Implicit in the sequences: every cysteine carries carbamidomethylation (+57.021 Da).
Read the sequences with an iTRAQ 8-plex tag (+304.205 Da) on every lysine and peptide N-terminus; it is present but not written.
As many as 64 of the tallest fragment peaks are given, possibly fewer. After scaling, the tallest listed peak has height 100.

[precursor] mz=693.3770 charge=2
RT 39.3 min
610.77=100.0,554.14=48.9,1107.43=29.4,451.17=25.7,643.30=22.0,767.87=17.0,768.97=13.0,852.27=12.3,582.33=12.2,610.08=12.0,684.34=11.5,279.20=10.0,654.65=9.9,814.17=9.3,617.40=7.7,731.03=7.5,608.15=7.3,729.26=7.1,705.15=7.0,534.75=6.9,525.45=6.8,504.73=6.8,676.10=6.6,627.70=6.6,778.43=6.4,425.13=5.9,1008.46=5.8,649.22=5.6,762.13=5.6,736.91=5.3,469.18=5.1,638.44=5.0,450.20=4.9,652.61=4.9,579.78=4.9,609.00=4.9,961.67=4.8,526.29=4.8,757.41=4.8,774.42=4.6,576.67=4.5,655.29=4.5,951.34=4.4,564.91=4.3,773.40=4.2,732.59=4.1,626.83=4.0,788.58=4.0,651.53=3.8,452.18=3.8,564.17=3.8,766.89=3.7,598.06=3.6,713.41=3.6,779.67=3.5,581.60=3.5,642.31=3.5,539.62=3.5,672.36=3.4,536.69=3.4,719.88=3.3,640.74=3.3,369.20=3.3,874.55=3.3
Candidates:
- DGMPFVGVLF: 80%
- something else: 20%
Peak assignments:
- 279.20: y2
- 778.43: y7
- 608.15: b3
- 705.15: b4
- 852.27: b5
- 951.34: b6
- 1008.46: b7
- 1107.43: b8
- 684.34: precursor-18^2

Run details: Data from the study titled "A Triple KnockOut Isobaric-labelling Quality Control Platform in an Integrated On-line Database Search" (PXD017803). The analysed material came from Saccharomyces cerevisiae. The study presents a quality control platform for isobaric-tag (TMTpro) quantification built on a Triple Knock-Out yeast digest standard, in which knockout channels reveal ratio compression from ion interference. Labelled standard digests are acquired with different acquisition methods to compare interference and instrument performance. The digest was prepared with trypsin. Fragmented using CID. MS2 resolution: low (0.5 m/z tolerance).